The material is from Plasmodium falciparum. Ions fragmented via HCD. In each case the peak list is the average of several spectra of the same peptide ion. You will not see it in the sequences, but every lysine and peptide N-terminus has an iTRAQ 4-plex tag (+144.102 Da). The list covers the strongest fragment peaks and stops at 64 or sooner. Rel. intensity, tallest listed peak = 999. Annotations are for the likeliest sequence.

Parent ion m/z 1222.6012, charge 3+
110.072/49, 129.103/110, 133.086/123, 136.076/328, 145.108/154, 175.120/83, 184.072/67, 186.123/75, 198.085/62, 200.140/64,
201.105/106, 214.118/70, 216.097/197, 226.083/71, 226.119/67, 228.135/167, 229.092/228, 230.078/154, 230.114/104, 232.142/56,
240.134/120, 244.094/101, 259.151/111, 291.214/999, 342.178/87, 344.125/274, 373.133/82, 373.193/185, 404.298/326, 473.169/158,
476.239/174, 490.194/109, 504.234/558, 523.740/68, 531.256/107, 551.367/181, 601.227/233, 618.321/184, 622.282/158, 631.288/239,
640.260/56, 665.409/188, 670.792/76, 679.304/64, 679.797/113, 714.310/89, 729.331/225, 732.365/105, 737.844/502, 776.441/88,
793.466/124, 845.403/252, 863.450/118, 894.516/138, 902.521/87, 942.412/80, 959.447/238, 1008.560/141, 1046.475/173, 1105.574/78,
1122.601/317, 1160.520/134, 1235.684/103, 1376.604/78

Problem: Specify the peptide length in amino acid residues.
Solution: Its length is 30 residues.

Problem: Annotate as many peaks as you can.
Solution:
| m/z | ion |
|---|---|
| 291.214 | y1 |
| 404.298 | y2 |
| 551.367 | y3 |
| 665.409 | y4 |
| 793.466 | y5 |
| 894.516 | y6 |
| 1008.560 | y7 |
| 1122.601 | y8 |
| 1235.684 | y9 |
| 259.151 | b1 |
| 373.193 | b2 |
| 504.234 | b3 |
| 845.403 | b6 |
| 959.447 | b7 |
| 1046.475 | b8 |
| 1160.520 | b9 |
| 776.441 | y5-17 |
| 1105.574 | y8-17 |
| 942.412 | b7-17 |
| 476.239 | a3 |
| 186.123 | int NV-28 |
| 198.085 | int NT-18 |
| 200.140 | int IN-28 |
| 214.118 | int NV |
| 216.097 | int NT |
| 228.135 | int IN |
| 229.092 | int NN |
| 230.114 | int TQ |
| 342.178 | int INN |
| 344.125 | int PMD |
| 373.133 | int DEQ |
| 473.169 | int PMDE |
| 601.227 | int PMDEQ |
| 714.310 | int PMDEQI |
| 145.108 | whole tag |

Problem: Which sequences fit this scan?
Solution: NNMINNNSNTNVVGTVPMDEQINNTQNFIK
Confidence: almost certain, 99%

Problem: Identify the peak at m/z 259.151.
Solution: The ion b1 gives the peak at m/z 259.151; it corresponds to the first residue (N), charge 1+.